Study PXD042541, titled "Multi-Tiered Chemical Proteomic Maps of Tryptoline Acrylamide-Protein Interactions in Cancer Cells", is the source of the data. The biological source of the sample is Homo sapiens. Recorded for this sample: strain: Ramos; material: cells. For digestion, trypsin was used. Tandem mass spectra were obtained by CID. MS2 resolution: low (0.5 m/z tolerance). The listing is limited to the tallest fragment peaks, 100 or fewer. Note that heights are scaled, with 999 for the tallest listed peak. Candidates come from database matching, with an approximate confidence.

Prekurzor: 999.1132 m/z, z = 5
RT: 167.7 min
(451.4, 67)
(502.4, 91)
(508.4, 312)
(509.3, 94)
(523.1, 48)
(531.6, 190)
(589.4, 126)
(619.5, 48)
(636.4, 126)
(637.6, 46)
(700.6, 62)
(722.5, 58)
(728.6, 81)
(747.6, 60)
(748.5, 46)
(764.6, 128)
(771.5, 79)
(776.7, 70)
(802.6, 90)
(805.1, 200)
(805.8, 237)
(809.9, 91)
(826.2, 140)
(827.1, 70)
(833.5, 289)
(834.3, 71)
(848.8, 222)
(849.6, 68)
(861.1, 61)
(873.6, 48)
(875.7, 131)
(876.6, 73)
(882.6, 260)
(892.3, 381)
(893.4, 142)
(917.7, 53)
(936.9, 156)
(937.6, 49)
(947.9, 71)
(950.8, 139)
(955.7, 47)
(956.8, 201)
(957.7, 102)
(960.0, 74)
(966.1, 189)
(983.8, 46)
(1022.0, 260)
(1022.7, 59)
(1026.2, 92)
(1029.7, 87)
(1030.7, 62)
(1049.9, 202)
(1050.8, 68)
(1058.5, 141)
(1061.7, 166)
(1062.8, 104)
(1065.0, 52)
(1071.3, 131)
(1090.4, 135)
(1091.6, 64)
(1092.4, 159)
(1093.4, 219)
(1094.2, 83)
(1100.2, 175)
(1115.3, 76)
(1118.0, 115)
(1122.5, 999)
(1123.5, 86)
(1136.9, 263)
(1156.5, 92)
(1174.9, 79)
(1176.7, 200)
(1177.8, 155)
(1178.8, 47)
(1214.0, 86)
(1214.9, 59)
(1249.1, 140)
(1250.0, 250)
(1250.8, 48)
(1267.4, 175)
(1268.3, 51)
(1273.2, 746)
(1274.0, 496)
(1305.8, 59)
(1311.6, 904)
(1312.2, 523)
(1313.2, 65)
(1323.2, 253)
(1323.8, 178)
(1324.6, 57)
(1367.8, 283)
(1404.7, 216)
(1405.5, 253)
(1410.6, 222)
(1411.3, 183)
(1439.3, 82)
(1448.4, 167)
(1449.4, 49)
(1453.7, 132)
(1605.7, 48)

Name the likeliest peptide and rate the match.
  [TMTpro]-MFFDALYDEDVVK[TMTpro]EDAFYSWESSK[TMTpro]DPAEQQGK[TMTpro] (very strong, 99%)

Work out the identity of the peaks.
y1 +K[TMTpro] = 451.4, y2 +G = 508.4, y3 +Q = 636.4, y4 +Q = 764.6, y7 +PAE = 1061.7, y7²⁺ = 531.6, y8 +D = 1176.7, y9²⁺ +K[TMTpro] = 805.1, y10²⁺ +S = 848.8, y11²⁺ +S = 892.3, y12²⁺ +E = 956.8, b6 = 1029.7, b16²⁺ = 1249.1, y3-NH3 = 619.5, y2 iso1 = 509.3, b6 iso1 = 1030.7, y7 iso1 = 1062.8, y8 iso1 = 1177.8